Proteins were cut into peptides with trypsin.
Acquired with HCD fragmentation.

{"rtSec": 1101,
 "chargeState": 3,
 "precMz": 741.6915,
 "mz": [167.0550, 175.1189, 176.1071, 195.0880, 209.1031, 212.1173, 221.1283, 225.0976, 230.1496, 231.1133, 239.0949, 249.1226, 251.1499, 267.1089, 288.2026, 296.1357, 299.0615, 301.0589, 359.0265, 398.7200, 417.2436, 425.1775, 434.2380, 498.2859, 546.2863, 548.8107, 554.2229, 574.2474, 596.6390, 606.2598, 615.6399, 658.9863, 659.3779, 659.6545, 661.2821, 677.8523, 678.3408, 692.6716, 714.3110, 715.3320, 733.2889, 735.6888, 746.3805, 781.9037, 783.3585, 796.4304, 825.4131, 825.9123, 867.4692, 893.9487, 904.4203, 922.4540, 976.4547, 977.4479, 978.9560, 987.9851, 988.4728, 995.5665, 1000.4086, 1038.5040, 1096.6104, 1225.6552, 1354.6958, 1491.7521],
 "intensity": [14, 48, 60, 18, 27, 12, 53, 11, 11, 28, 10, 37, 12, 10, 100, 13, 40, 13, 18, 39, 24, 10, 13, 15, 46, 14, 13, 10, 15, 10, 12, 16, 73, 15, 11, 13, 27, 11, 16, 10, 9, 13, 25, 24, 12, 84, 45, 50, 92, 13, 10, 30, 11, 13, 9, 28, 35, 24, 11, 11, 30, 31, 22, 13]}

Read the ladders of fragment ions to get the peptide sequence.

The 3+ precursor at m/z 741.6915 corresponds to a neutral mass of 2222.053 Da.

The y ladder begins at 19.018 (water plus a proton) and is read from the C-terminus:
y1 175.1189: +156.1011 = R
y2 288.2026: +113.0837 = L/I
y3 417.2436: +129.0410 = E
y4 546.2863: +129.0427 = E
y5 659.3779: +113.0916 = L/I
y6 796.4304: +137.0525 = H
y7 867.4692: +71.0388 = A
y8 995.5665: +128.0973 = K
y9 1096.6104: +101.0439 = T
y10 1225.6552: +129.0448 = E
y11 1354.6958: +129.0406 = E
y12 1491.7521: +137.0563 = H
MH+ - last y ion: 731.31 = a gap that this step does not resolve

The b ladder begins at 1.007 (a proton) and is read from the N-terminus:
b2 249.1226: +248.1153 = a gap, perhaps F + T
b ion 574.2474: +325.1248 = a gap that this step does not resolve
b ion 661.2821: +87.0347 = S

b 661.2821 plus y 1491.7521 differs from the neutral mass plus two protons by 71.03 = A

Reading, N- to C-terminus: [248.1153 Da][325.1248 Da]SAHEETKAHLEELR (unresolved stretches are given as masses). L stands for leucine or isoleucine, which have the same mass.

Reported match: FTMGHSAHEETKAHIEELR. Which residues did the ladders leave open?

- FT: calculated 248.116, observed 248.1153
- MGH: calculated 325.121, observed 325.1248
Whole peptide: calculated 2222.054 Da, measured 2222.053.

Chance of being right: 99%
Annotated peaks: 175.1189 y1, 195.0880 int GH, 209.1031 int AH, 221.1283 a2, 225.0976 int HS, 230.1496 int TK, 231.1133 b2-18, 249.1226 b2, 251.1499 int HI, 267.1089 int HE, 288.2026 y2, 296.1357 int HSA, 398.7200 y6^2, 417.2436 y3, 425.1775 int SAHE, 434.2380 y7^2, 498.2859 y8^2, 546.2863 y4, 548.8107 y9^2, 574.2474 b5, 658.9863 y17^3, 659.3779 y5, 661.2821 b6, 677.8523 y11^2, 692.6716 y18^3, 714.3110 b13^2, 735.6888 precursor-18^3, 746.3805 y12^2, 781.9037 y13^2, 796.4304 y6, 825.4131 y14^2, 825.9123 y14^2 13C, 867.4692 y7, 893.9487 y15^2, 922.4540 y16^2, 978.9560 y17-18^2, 987.9851 y17^2, 995.5665 y8, 1038.5040 y18^2, 1096.6104 y9, 1225.6552 y10, 1354.6958 y11, 1491.7521 y12